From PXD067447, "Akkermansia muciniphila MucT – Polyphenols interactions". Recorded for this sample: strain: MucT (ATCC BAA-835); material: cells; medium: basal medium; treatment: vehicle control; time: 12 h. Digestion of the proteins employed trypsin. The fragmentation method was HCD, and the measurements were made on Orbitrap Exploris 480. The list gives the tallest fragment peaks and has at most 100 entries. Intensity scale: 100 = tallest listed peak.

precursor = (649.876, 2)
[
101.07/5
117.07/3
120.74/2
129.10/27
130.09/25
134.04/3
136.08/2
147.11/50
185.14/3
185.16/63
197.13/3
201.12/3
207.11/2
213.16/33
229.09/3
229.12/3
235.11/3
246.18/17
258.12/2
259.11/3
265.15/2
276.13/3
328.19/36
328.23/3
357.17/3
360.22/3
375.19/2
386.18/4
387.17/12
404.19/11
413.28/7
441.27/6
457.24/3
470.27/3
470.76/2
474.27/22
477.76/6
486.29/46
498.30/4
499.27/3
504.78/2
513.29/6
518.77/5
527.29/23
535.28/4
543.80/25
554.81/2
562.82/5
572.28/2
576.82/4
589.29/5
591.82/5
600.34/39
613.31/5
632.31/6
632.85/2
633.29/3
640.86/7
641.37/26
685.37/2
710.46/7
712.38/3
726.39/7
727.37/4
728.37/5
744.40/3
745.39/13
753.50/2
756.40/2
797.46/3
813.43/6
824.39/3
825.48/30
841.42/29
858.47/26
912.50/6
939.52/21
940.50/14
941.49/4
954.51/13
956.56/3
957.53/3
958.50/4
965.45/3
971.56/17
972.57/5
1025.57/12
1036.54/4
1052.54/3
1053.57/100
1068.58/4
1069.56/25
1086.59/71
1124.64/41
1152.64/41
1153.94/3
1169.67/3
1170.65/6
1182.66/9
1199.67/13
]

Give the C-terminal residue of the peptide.
Lysine (K)

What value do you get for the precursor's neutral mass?
M = (m/z − 1.00728) × 2 = 1297.737 Da.

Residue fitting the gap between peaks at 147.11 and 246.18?
The spacing comes out at 99.07. That corresponds to valine (V), residue mass 99.07.

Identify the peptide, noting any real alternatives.
#1 VLDILRDNNVK, probability 0.99

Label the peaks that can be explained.
1053.57 → b9
1086.59 → y9
185.16 → a2
147.11 → y1
486.29 → y8 2+
1124.64 → a10
1152.64 → b10
600.34 → y10 2+
328.19 → b3
213.16 → b2
825.48 → b7
129.10 → y1-H2O
641.37 → p-NH3 2+
858.47 → y7
1069.56 → y9-NH3
130.09 → y1-NH3
543.80 → y9 2+
527.29 → b9 2+
474.27 → y4
939.52 → b8
971.56 → y8
246.18 → y2
1199.67 → y10
745.39 → y6
1025.57 → a9
1182.66 → y10-NH3
640.86 → p-H2O 2+
710.46 → b6
413.28 → a4
441.27 → b4
518.77 → b9-NH3 2+
728.37 → y6-NH3
591.82 → y10-NH3 2+
589.29 → y5
535.28 → y9-NH3 2+
498.30 → internal DILR
1036.54 → b9-NH3
576.82 → b10 2+
1068.58 → y9-H2O
229.12 → internal LD
229.09 → internal NN
457.24 → y4-NH3
360.22 → y3
201.12 → internal LD-CO

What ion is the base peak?
It is b9 at m/z 1053.57: the first 9 residues (VLDILRDNN), charge 1+.

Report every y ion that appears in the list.
y1, y2, y3, y4, y5, y6, y7, y8, y9 and y10.

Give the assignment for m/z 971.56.
At m/z 971.56 the ion is y8, which denotes the last 8 residues (ILRDNNVK), charge 1+.